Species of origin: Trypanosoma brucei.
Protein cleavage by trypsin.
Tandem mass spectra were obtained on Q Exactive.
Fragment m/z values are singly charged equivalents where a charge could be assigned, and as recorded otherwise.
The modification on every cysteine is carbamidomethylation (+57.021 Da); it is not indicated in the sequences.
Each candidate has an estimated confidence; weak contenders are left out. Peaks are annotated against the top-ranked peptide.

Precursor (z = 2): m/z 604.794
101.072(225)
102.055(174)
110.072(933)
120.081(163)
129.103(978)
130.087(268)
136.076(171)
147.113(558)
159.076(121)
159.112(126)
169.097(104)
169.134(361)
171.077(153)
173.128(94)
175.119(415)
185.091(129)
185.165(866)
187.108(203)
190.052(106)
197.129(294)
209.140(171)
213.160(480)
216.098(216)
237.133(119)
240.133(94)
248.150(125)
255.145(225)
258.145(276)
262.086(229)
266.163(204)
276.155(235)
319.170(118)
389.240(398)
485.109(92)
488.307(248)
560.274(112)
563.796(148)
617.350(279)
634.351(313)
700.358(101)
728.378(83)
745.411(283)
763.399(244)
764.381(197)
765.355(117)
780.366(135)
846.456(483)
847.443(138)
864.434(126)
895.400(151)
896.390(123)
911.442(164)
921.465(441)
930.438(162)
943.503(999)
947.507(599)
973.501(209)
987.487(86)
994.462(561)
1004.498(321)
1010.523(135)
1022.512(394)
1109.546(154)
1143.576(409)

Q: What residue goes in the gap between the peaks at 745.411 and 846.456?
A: Observed difference: 101.045. Matching residue: threonine (T). Residue mass: 101.048.

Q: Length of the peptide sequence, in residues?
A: Peptide length = 11 residues.

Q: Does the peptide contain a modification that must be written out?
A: Yes, it is modified: oxidation on M3.

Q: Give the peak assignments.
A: 147.11 y1 +K | 276.16 y2 +E | 389.24 y3 +L | 488.31 y4 +V | 617.35 y5 +E | 745.41 y6 +Q | 846.46 y7 +T | 947.51 y8 +T | 262.09 b3 +GGM(+15.99) | 129.10 y1-H2O | 130.09 y1-NH3 | 258.15 y2-H2O | 728.38 y6-NH3 | 101.07 immonium Q | 102.06 immonium E

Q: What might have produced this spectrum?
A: GGM(+15.99)TTQEVLEK (near certain)

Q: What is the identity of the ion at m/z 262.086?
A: At m/z 262.086: b3, corresponding to the first 3 residues (GGM), charge 1+.

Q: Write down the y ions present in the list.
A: y1, y2, y3, y4, y5, y6, y7 and y8.